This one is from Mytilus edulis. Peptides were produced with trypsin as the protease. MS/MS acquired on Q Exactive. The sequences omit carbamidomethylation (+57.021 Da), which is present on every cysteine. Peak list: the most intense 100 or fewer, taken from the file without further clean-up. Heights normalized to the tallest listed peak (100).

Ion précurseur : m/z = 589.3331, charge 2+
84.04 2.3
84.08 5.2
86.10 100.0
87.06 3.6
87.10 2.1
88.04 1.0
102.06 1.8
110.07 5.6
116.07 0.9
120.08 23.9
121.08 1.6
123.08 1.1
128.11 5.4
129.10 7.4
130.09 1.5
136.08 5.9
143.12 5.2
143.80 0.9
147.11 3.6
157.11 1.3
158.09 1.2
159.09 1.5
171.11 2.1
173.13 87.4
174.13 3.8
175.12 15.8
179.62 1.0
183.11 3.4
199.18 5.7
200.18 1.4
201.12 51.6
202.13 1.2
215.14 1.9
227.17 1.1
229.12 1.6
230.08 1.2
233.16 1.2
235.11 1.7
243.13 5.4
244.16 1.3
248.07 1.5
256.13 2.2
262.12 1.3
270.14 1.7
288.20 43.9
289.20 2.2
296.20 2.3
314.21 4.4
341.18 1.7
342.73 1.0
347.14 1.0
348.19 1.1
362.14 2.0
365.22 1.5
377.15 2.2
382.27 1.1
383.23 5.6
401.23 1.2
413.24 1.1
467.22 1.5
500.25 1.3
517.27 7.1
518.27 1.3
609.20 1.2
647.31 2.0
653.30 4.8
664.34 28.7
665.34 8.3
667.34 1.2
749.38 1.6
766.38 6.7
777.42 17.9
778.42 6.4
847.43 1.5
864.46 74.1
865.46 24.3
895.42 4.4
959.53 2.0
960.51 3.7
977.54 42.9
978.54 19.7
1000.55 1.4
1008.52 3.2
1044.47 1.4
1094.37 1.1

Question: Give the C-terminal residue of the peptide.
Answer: Arginine, symbol R.

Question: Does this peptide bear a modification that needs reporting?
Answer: No.

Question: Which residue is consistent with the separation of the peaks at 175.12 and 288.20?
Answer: Gap: 113.08 | Match: leucine or isoleucine (L/I) | Residue mass: 113.08

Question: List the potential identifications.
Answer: SIISLFNDLR - 0.99

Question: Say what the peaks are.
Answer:
86.10	imm(L/I)
87.06	imm(N)
87.10	imm(L/I) iso1
88.04	imm(D)
120.08	imm(F)
121.08	imm(F) iso1
157.11	y1-H2O
158.09	y1-NH3
173.13	a2
174.13	a2 iso1
175.12	y1
183.11	b2-H2O
199.18	int. II-CO
200.18	int. II-CO iso1
201.12	b2
202.13	b2 iso1
227.17	int. II
229.12	int. DL
230.08	int. ND
262.12	int. FN
288.20	y2
289.20	y2 iso1
296.20	b3-H2O
314.21	b3
348.19	int. SLF
377.15	int. FND
383.23	b4-H2O
401.23	b4
517.27	y4
518.27	y4 iso1
647.31	y5-NH3
664.34	y5
665.34	y5 iso1
777.42	y6
778.42	y6 iso1
847.43	y7-NH3
864.46	y7
865.46	y7 iso1
959.53	y8-H2O
960.51	y8-NH3
977.54	y8
978.54	y8 iso1

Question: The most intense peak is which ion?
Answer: It is imm(L/I) at m/z 86.10: the immonium ion of leucine or isoleucine.

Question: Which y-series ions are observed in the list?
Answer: y1, y2, y4, y5, y6, y7 and y8.